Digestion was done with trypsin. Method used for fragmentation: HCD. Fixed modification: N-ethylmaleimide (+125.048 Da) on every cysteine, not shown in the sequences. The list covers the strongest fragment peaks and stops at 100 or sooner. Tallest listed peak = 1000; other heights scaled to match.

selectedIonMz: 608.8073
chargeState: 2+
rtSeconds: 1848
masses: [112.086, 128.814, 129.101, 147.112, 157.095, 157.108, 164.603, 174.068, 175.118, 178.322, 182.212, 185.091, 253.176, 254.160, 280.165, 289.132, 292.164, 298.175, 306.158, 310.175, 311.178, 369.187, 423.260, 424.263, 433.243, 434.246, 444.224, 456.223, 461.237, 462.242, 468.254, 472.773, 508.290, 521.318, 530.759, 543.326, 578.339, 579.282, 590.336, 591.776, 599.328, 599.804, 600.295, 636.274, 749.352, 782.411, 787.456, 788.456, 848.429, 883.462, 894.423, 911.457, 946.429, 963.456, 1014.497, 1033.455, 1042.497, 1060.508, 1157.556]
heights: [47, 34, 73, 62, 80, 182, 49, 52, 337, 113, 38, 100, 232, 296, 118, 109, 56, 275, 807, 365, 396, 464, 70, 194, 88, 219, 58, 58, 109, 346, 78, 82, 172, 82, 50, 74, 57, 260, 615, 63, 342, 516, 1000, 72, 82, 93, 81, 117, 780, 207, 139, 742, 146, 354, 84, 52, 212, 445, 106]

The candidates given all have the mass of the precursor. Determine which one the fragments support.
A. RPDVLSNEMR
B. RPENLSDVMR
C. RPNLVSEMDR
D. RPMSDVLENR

The answer is RPDVLSNEMR, option A. Compare the matched b and y ions: 14 for A, 8 for B, 6 for C and 6 for D.

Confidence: firm, 99%
Assigned peaks:
  175.12 y1
  306.16 y2
  636.27 y5
  749.35 y6
  848.43 y7
  963.46 y8
  1060.51 y9
  530.76 y9(2+)
  254.16 b2
  369.19 b3
  468.25 b4
  782.41 b7
  911.46 b8
  1042.50 b9
  157.11 y1-H2O
  289.13 y2-NH3
  946.43 y8-NH3
  894.42 b8-NH3
  883.46 a8
  1014.50 a9
  599.80 precursor-H2O(2+)
  600.30 precursor-NH3(2+)
  112.09 immonium R-NH3